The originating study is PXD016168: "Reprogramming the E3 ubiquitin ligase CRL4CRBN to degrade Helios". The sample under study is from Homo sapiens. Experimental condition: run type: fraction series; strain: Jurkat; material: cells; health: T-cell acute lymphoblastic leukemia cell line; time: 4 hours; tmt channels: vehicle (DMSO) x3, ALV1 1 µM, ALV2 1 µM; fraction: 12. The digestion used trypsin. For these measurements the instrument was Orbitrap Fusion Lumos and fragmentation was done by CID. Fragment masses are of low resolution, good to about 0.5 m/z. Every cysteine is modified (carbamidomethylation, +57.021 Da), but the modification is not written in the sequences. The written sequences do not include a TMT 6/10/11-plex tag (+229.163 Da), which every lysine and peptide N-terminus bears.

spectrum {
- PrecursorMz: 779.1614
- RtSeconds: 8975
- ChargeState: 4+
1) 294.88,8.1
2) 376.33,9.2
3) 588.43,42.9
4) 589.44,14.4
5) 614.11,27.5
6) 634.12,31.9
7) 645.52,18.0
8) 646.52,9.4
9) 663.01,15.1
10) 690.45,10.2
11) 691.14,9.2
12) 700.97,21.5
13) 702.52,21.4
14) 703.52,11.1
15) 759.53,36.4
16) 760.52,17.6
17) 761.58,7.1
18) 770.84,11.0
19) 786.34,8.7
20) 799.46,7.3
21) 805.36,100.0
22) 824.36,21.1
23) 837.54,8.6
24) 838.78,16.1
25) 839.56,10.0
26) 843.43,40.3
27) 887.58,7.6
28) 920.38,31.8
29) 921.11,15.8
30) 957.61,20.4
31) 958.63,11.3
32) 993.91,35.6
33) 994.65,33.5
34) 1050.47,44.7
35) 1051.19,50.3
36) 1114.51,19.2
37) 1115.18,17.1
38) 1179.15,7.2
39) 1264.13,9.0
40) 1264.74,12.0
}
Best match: TKIDCDNLEQYFIQQGGGPDK
How sure: firm
Could also be: nothing close
Mods: only the fixed ones; Calculated monoisotopic mass: 3112.6108 Da; Precursor error: +1.8 ppm; Cleavages seen: 10 of 20; Residues whose order the peaks leave open: T1-Q10, P19-D20
Ion assignments:
mz,ion
294.88,y3++
376.33,y1
588.43,y3
589.44,y3 13C
645.52,y4
646.52,y4 13C
702.52,y5
703.52,y5 13C
759.53,y6
760.52,y6 13C
838.78,b10++
887.58,y7
920.38,b11++
993.91,b12++
1050.47,b13++
1114.51,b14++
1264.13,b18++